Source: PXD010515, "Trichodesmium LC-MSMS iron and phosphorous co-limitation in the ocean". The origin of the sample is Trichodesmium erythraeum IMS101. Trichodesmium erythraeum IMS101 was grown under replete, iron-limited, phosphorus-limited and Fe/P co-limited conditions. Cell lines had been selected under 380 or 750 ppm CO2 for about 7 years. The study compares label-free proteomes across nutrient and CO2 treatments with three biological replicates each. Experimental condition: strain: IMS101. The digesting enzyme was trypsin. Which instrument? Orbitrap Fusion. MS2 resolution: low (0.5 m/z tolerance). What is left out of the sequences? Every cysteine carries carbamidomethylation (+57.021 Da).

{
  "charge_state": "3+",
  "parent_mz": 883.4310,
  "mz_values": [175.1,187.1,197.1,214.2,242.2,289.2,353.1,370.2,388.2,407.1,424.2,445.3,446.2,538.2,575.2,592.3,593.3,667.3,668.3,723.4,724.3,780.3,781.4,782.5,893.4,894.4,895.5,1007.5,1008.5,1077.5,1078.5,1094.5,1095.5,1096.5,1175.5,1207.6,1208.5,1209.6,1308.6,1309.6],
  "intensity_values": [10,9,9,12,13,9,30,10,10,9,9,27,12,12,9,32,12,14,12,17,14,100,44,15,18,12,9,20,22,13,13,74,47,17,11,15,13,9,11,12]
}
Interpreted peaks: 175.1 y1, 289.2 y2, 388.2 y3, 445.3 y4, 592.3 y5, 723.4 y6, 780.3 y7, 893.4 y8, 1007.5 y9, 1094.5 y10, 1207.6 y11, 1308.6 y12, 242.2 b2, 370.2 b3, 575.2 y5-17, 1077.5 y10-17, 353.1 b3-17, 538.2 b5-17, 667.3 b6-17, 1175.5 b11-18, 214.2 a2, 424.2 b4-17 or b7^2, 593.3 y5 13C, 781.4 y7 13C, 894.4 y8 13C, 1095.5 y10 13C, 1208.5 y11 13C, 1309.6 y12 13C
Leading candidate: QLQANEYSTGTFTISNLGMFGVNR
Match confidence: 99%
Mods: none | Molecular formula: C115H178N32O38S | Calculated mass: 2647.2701 Da | Precursor error: +0.4 ppm | Bonds covered: 14 of 23 | Species: Trichodesmium erythraeum | Precursor neutral mass: 2647.271 Da | Residues whose order the peaks leave open: Q1-L2, A4-F12